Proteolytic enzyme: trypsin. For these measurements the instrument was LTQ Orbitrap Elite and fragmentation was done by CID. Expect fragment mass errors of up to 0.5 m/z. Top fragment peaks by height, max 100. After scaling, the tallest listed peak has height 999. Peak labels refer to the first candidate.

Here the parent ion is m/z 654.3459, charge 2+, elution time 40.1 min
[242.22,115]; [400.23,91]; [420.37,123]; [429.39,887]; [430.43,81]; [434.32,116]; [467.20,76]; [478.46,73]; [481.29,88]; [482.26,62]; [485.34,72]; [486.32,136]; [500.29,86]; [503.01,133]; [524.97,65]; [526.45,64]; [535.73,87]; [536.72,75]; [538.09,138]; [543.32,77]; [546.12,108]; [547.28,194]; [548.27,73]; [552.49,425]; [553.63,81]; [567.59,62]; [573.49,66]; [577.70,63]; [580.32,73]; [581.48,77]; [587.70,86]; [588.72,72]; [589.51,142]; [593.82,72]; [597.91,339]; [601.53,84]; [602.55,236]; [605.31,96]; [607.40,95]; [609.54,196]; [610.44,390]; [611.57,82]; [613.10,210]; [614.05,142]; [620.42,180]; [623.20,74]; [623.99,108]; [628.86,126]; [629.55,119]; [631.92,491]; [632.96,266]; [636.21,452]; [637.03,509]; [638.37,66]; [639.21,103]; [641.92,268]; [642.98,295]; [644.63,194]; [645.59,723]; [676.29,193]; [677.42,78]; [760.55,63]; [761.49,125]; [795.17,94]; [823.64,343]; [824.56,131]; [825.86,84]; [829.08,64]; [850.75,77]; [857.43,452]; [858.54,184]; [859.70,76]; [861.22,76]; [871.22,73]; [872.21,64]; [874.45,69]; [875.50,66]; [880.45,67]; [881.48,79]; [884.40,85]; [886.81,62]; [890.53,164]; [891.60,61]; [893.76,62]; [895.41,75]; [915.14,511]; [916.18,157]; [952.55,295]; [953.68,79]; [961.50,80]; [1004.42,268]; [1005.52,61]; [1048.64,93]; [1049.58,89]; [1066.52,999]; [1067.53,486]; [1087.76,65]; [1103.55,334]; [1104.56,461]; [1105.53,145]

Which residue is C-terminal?
K, that is, lysine.

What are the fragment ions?
y4 (434.32); y5 +L (547.28); y6 +E (676.29); y7 +F (823.64); y8 +E (952.55); y9 +N (1066.52); y10²⁺ +K (597.91); b2 +LK (242.22); b4 +NE (485.34); b6 +FE (761.49); b7 +L (874.45); b9 +TE (1104.56); b4-H2O (467.20); precursor-H2O²⁺ (645.59); y5 13C (548.27); y6 13C (677.42); y7 13C (824.56); y8 13C (953.68); y9 13C (1067.53); b9 13C (1105.53)

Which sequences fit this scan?
- LKNEFELTEGK: 0.99

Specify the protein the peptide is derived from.
Heat shock protein 90 (htpG, A0AB74R2J0), residues 302 to 312 (shared; other genes: 1).